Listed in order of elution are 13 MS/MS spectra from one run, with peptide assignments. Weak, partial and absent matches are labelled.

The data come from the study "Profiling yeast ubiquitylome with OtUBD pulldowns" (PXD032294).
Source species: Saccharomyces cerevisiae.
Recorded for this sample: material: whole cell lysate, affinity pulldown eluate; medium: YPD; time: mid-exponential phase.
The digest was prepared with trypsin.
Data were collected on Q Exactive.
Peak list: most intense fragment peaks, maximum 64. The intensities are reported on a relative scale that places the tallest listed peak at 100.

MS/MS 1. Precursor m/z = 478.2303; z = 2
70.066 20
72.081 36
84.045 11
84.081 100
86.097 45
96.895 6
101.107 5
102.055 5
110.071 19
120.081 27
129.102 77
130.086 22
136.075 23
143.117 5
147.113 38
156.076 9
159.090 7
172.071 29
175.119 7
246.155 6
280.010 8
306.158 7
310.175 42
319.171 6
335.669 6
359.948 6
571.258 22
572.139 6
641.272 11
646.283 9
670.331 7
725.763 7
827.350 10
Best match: KWESDYK
How sure: 98%
Also possible: -
Modified residues: none
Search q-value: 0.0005
From protein: Transmembrane 9 superfamily member 3 (TMN3, P40071)
Position in protein: 110-116
Observed mass: 954.446 Da
Residues whose order the peaks leave open: E3-D5
Ion assignments:
| m/z | ion |
|---|---|
| 84.045 | imm. E-H2O |
| 84.081 | imm. K-NH3 |
| 101.107 | a1 |
| 102.055 | imm. E |
| 129.102 | y1-H2O |
| 130.086 | y1-NH3 |
| 136.075 | imm. Y |
| 147.113 | y1 |
| 159.090 | imm. W |
| 310.175 | y2 |
| 641.272 | y5 |
| 646.283 | b5 |
| 827.350 | y6 |

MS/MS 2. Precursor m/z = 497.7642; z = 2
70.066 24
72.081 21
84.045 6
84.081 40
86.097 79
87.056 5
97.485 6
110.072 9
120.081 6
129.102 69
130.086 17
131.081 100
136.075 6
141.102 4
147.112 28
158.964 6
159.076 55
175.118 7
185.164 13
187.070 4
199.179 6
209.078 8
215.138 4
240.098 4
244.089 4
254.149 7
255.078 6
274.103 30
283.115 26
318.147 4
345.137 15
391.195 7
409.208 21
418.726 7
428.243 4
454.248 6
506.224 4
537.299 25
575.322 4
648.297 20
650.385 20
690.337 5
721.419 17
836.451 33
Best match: SADAIKFDK
How sure: 99%
Also possible: -
Modified residues: none
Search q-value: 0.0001
From protein: Alpha-1,2-mannosyltransferase MNN2 (MNN2, P38069)
Position in protein: 464-472
Observed mass: 993.514 Da
Residues whose order the peaks leave open: F7-D8
Ion assignments:
| m/z | ion |
|---|---|
| 84.081 | imm. K-NH3 |
| 86.097 | imm. L/I |
| 120.081 | imm. F |
| 129.102 | y1-H2O |
| 130.086 | y1-NH3 |
| 131.081 | a2 |
| 147.112 | y1 |
| 159.076 | b2 |
| 187.070 | internal AD |
| 274.103 | b3 |
| 345.137 | b4 |
| 391.195 | y3-H2O |
| 409.208 | y3 |
| 418.726 | y7(2+) |
| 454.248 | y8(2+) |
| 537.299 | y4 |
| 650.385 | y5 |
| 721.419 | y6 |
| 836.451 | y7 |

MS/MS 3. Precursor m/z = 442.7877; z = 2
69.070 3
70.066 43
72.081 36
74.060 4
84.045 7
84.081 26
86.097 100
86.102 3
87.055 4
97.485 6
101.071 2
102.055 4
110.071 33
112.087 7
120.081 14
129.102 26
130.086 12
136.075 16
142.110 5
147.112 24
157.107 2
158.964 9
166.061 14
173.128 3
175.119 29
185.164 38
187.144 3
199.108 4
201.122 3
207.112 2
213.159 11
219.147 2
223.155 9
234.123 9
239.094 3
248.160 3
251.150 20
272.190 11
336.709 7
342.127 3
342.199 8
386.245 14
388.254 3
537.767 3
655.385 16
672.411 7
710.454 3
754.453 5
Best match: IVEVLRR
How sure: 80%
Also possible: -
Observed mass: 883.561 Da
Ion assignments:
| m/z | ion |
|---|---|
| 72.081 | imm. V |
| 84.045 | imm. E-H2O |
| 86.097 | imm. L/I |
| 102.055 | imm. E |
| 112.087 | imm. R-NH3 |
| 157.107 | y1-H2O |
| 175.119 | y1 |
| 185.164 | a2 |
| 213.159 | b2 |
| 272.190 | y4(2+) |
| 336.709 | y5(2+) |
| 342.199 | b3 |
| 386.245 | y6(2+) |
| 655.385 | y5-NH3 |
| 672.411 | y5 |
| 710.454 | b6 |
| 754.453 | y6-NH3 |

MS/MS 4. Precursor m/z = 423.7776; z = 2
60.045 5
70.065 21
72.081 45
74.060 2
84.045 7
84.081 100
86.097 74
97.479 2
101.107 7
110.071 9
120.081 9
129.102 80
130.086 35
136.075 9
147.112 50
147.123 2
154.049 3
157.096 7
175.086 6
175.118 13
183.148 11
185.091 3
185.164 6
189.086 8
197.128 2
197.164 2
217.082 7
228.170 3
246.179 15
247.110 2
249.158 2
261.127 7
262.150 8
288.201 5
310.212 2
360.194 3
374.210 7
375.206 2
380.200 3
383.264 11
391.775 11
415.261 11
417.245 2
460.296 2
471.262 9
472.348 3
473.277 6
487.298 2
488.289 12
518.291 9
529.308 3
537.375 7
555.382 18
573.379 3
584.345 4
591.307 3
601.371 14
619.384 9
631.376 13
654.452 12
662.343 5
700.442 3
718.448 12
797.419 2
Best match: KVM[+15.9949]LLVK
How sure: 99%
Also possible: -
Modified residues: oxidation on M3
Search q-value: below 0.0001
From protein: 6-phosphogluconate dehydrogenase, decarboxylating 1 (GND1, P38720)
Position in protein: 69-75
Observed mass: 845.541 Da
Residues whose order the peaks leave open: none
Ion assignments:
| m/z | ion |
|---|---|
| 72.081 | imm. V |
| 84.081 | imm. K-NH3 |
| 86.097 | imm. L/I |
| 101.107 | a1 |
| 129.102 | y1-H2O |
| 130.086 | y1-NH3 |
| 147.112 | y1 |
| 228.170 | b2 |
| 246.179 | y2 |
| 360.194 | internal VM[+15.9949]L |
| 374.210 | internal M[+15.9949]LL |
| 375.206 | b3 |
| 391.775 | precursor-CH4SO(2+) |
| 415.261 | precursor-NH3(2+) |
| 460.296 | a4 |
| 471.262 | b4-NH3 |
| 472.348 | y4 |
| 473.277 | internal VM[+15.9949]LL |
| 488.289 | b4 |
| 537.375 | b5-CH4SO |
| 555.382 | y5-CH4SO |
| 573.379 | a5 |
| 584.345 | b5-NH3 |
| 601.371 | b5 |
| 619.384 | y5 |
| 654.452 | y6-CH4SO |
| 700.442 | b6 |
| 718.448 | y6 |

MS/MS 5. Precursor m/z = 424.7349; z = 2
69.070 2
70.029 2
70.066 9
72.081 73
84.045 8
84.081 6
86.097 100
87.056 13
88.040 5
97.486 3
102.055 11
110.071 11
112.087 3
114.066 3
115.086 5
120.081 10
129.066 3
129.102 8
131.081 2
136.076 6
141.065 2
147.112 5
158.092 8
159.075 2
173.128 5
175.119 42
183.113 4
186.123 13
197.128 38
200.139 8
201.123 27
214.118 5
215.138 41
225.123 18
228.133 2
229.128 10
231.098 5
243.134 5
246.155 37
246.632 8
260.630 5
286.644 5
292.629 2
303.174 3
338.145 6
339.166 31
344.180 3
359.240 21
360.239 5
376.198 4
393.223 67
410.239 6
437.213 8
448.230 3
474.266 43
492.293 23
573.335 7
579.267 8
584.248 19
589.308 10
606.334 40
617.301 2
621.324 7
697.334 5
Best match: ELNVFAR
How sure: 99%
Also possible: -
Modified residues: none
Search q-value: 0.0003
From protein: DNA-directed RNA polymerase III subunit RPC3 (RPC82, P32349)
Position in protein: 634-640
Observed mass: 847.455 Da
Residues whose order the peaks leave open: E1-L2
Ion assignments:
| m/z | ion |
|---|---|
| 72.081 | imm. V |
| 84.045 | imm. E-H2O |
| 86.097 | imm. L/I |
| 87.056 | imm. N |
| 102.055 | a1 |
| 112.087 | imm. R-NH3 |
| 120.081 | imm. F |
| 158.092 | y1-NH3 |
| 175.119 | y1 |
| 186.123 | internal NV-CO |
| 200.139 | internal LN-CO |
| 214.118 | internal NV |
| 215.138 | a2 |
| 225.123 | b2-H2O |
| 228.133 | internal LN |
| 229.128 | y2-NH3 |
| 243.134 | b2 |
| 246.155 | y2 |
| 339.166 | b3-H2O |
| 376.198 | y3-NH3 |
| 393.223 | y3 |
| 492.293 | y4 |
| 589.308 | y5-NH3 |
| 606.334 | y5 |
Likely co-fragmented peptide: AEHVM[+15.9949]LVDLAR [z=3] - b3 338.145, y3 359.240, b4 437.213, y4 474.266, y5 573.335, b5 584.248, b6 697.334

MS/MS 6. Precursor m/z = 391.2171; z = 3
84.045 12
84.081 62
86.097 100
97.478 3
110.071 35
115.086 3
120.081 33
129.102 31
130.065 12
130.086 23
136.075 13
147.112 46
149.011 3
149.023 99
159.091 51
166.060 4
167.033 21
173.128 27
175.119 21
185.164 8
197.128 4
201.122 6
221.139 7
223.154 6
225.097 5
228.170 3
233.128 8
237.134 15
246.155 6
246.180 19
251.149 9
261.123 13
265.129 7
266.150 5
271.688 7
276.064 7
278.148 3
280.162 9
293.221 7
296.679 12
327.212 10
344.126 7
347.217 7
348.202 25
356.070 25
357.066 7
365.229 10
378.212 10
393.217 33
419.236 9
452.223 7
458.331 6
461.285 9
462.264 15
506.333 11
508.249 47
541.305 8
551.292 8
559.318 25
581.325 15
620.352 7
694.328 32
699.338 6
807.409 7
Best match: KVHIWDFAR
How sure: 99%
Also possible: -
Modified residues: none
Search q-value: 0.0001
From protein: Glutamate--tRNA ligase, cytoplasmic (GUS1, P46655)
Position in protein: 422-430
Observed mass: 1170.629 Da
Residues whose order the peaks leave open: K1-V2, D6-F7
Ion assignments:
| m/z | ion |
|---|---|
| 84.081 | imm. K-NH3 |
| 86.097 | imm. L/I |
| 110.071 | imm. H |
| 120.081 | imm. F |
| 159.091 | imm. W |
| 175.119 | y1 |
| 228.170 | b2 |
| 246.155 | y2 |
| 347.217 | b3-H2O |
| 348.202 | b3-NH3 |
| 365.229 | b3 |
| 461.285 | b4-NH3 |
| 508.249 | y4 |
| 694.328 | y5 |
| 807.409 | y6 |

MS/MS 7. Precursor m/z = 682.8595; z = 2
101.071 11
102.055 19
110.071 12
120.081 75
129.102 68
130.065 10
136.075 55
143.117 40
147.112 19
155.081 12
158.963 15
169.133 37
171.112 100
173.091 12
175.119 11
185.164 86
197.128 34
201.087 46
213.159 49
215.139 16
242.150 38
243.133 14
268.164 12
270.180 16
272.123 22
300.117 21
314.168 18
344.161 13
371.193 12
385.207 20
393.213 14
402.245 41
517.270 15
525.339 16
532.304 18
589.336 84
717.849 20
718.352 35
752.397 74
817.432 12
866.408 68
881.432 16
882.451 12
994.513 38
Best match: VAAELEYPVM[+15.9949]VK
How sure: 99%
Also possible: -
Modified residues: oxidation on M10
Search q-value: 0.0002
From protein: Urea amidolyase (DUR1,2, P32528)
Position in protein: 777-788
Observed mass: 1363.704 Da
Residues whose order the peaks leave open: V1-A2, P8-V9, M10-V11
Ion assignments:
| m/z | ion |
|---|---|
| 102.055 | imm. E |
| 129.102 | y1-H2O |
| 136.075 | imm. Y |
| 143.117 | a2 |
| 147.112 | y1 |
| 171.112 | b2 |
| 242.150 | b3 |
| 272.123 | internal AAE |
| 314.168 | internal AEL |
| 344.161 | internal PVM[+15.9949] |
| 371.193 | b4 |
| 385.207 | internal AAEL |
| 393.213 | y3 |
| 525.339 | y5-CH4SO |
| 589.336 | y5 |
| 752.397 | y6 |
| 881.432 | y7 |
| 994.513 | y8 |

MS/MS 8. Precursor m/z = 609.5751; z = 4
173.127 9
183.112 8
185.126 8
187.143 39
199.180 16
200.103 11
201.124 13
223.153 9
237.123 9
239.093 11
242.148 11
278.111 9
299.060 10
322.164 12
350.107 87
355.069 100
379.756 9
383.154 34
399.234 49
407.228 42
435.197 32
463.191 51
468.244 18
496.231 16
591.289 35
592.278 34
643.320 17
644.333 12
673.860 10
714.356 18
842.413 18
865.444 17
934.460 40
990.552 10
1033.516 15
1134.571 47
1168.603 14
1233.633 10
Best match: RLEPM[+15.9949]AQLAIQFGNDSIKPYK
How sure: 90%
Also possible: -
Modified residues: oxidation on M5
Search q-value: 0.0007
From protein: NADPH-dependent 1-acyldihydroxyacetone phosphate reductase (AYR1, P40471)
Position in protein: 42-62
Observed mass: 2434.271 Da
Residues whose order the peaks leave open: R1-E3, P4-M5, L8-Q11, F12-K18, P19-K21
Ion assignments:
| m/z | ion |
|---|---|
| 322.164 | b5(2+) |
| 399.234 | b3 |
| 407.228 | y3 |
| 643.320 | b5 |
| 714.356 | b6 |
| 842.413 | b7 |
| 1168.603 | y10 |

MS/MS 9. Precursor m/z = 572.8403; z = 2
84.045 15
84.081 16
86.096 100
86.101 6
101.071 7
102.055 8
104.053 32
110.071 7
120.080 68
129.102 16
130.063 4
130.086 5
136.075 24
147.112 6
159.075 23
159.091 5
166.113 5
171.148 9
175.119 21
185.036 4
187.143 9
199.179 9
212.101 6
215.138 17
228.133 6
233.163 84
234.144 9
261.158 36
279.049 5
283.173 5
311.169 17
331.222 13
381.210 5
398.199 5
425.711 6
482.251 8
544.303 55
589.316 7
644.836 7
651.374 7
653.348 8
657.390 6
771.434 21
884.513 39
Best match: FILNLPNVSK
How sure: 99%
Also possible: -
Modified residues: none
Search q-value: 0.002
From protein: Non-SCF-type F-box protein ROY1 (ROY1, Q04847)
Position in protein: 334-343
Observed mass: 1143.666 Da
Residues whose order the peaks leave open: F1-I2, P6-V8
Ion assignments:
| m/z | ion |
|---|---|
| 84.081 | imm. K-NH3 |
| 86.096 | imm. L/I |
| 120.080 | imm. F |
| 129.102 | y1-H2O |
| 130.086 | y1-NH3 |
| 147.112 | y1 |
| 212.101 | internal PN |
| 228.133 | internal LN |
| 233.163 | a2 |
| 234.144 | y2 |
| 261.158 | b2 |
| 311.169 | internal PNV |
| 398.199 | internal PNVS |
| 544.303 | y5 |
| 657.390 | y6 |
| 771.434 | y7 |
| 884.513 | y8 |

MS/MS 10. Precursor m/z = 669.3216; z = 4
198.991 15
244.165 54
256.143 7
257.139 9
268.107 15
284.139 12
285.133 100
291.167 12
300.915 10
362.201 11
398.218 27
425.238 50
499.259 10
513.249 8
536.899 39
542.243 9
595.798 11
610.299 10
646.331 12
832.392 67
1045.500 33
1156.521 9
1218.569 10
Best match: FHLDSDDKLFPWQNVGEFHASGK
How sure: 90%
Also possible: -
Modified residues: none
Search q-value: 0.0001
From protein: Tricalbin-3 (TCB3, Q03640)
Position in protein: 162-184
Observed mass: 2673.257 Da
Residues whose order the peaks leave open: F1-H2, S5-F10, P11-Q13, N14-V15, G16-E17, S21-K23
Ion assignments:
| m/z | ion |
|---|---|
| 256.143 | internal PW-CO |
| 257.139 | a2 |
| 284.139 | internal PW |
| 285.133 | b2 |
| 291.167 | y3 |
| 362.201 | y4 |
| 398.218 | b3 |
| 499.259 | y5 |
| 513.249 | b4 |
| 646.331 | y6 |
| 832.392 | y8 |
| 1045.500 | y10 |
| 1156.521 | y11-NH3 |
| 1218.569 | b10 |

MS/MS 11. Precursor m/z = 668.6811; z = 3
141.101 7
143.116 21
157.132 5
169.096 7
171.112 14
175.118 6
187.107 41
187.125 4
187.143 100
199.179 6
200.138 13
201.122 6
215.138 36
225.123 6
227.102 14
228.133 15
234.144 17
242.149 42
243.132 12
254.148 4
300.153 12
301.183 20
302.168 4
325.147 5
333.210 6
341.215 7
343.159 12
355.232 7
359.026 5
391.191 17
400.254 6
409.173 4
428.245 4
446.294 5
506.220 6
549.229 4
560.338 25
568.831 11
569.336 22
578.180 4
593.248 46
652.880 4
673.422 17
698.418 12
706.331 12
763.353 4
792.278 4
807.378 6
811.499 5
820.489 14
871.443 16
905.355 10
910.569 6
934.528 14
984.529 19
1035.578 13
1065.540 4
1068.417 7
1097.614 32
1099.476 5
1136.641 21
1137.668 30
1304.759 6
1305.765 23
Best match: TLSASGYTSTTNFLNLVSK
How sure: 99%
Also possible: -
Modified residues: none
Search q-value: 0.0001
From protein: Aminopeptidase 2, mitochondrial (APE2, P32454)
Position in protein: 658-676
Observed mass: 2003.021 Da
Residues whose order the peaks leave open: T1-L2, A4-T10, S18-K19
Ion assignments:
| m/z | ion |
|---|---|
| 187.143 | a2 |
| 215.138 | b2 |
| 234.144 | y2 |
| 302.168 | b3 |
| 333.210 | y3 |
| 341.215 | internal LNL |
| 409.173 | internal SGYT |
| 446.294 | y4 |
| 560.338 | y5 |
| 673.422 | y6 |
| 763.353 | b8-H2O |
| 820.489 | y7 |
| 934.528 | y8 |
| 1035.578 | y9 |

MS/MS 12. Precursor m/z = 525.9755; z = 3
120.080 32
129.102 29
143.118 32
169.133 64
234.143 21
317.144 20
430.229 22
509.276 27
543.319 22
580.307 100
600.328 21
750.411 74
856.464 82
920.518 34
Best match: ISSAAILGLGIAFAGSK
How sure: 90%
Also possible: -
Modified residues: none
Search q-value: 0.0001
From protein: 26S proteasome regulatory subunit RPN1 (RPN1, P38764)
Position in protein: 485-501
Observed mass: 1574.905 Da
Residues whose order the peaks leave open: I1-A5, G8-L9, G10-I11, F13-G15, S16-K17
Ion assignments:
| m/z | ion |
|---|---|
| 120.080 | imm. F |
| 129.102 | y1-H2O |
| 234.143 | y2 |
| 317.144 | internal SSAA |
| 430.229 | b5 |
| 509.276 | y5 |
| 543.319 | b6 |
| 580.307 | y6 |
| 750.411 | y8 |
| 920.518 | y10 |

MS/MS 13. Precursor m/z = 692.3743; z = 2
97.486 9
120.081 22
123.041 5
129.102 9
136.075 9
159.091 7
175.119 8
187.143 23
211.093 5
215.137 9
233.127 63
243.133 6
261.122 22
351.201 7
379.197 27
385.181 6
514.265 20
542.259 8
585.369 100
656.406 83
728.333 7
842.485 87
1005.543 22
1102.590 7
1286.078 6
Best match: [-17.0265]-QGLPYWAPSLLR
How sure: 99%
Also possible: -
Modified residues: cyclisation to pyroglutamate on the N-terminus
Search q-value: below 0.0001
From protein: Ubiquitin ligase-binding protein BUL1 (BUL1, P48524)
Position in protein: 668-679
Observed mass: 1382.734 Da
Residues whose order the peaks leave open: Q1-L3, P8-L11
Ion assignments:
| m/z | ion |
|---|---|
| 136.075 | imm. Y |
| 159.091 | imm. W |
| 175.119 | y1 |
| 233.127 | internal PY-CO |
| 261.122 | internal PY |
| 351.201 | a4 |
| 379.197 | b4 |
| 514.265 | a5 |
| 542.259 | b5 |
| 585.369 | y5 |
| 656.406 | y6 |
| 728.333 | b6 |
| 842.485 | y7 |
| 1005.543 | y8 |
| 1102.590 | y9 |